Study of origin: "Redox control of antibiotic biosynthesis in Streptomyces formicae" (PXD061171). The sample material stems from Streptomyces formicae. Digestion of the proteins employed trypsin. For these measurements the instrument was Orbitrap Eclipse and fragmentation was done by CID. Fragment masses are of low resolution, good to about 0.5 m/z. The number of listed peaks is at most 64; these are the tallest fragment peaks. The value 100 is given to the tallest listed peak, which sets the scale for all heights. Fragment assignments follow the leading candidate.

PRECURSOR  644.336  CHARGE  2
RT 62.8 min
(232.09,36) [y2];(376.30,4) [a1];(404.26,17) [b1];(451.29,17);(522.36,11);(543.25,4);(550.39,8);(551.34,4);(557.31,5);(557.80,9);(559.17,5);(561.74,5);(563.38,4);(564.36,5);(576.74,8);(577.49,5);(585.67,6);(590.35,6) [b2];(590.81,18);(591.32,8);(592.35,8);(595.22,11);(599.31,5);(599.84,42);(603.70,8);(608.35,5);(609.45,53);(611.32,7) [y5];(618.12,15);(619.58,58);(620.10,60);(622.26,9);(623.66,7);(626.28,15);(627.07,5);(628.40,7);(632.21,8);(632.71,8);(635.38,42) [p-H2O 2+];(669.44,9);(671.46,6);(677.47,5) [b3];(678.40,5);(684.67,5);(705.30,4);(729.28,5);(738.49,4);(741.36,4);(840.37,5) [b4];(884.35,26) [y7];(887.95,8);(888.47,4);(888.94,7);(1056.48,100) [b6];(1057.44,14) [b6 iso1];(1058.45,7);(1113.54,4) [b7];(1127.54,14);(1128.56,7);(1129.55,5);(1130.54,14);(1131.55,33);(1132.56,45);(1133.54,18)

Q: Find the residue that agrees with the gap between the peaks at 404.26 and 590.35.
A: The difference is 186.09, which corresponds to tryptophan (W), residue mass 186.08.

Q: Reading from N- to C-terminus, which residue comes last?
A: Arginine, i.e. R.

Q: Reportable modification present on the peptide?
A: Yep: a TMTpro tag on the N-terminus.

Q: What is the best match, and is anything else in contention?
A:
1. [TMTpro]-VWSYTDGR, probability 98%

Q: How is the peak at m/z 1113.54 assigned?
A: Assignment for m/z 1113.54: b7, i.e. the first 7 residues (VWSYTDG), charge 1+.

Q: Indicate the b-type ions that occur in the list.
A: b1, b2, b3, b4, b6 and b7.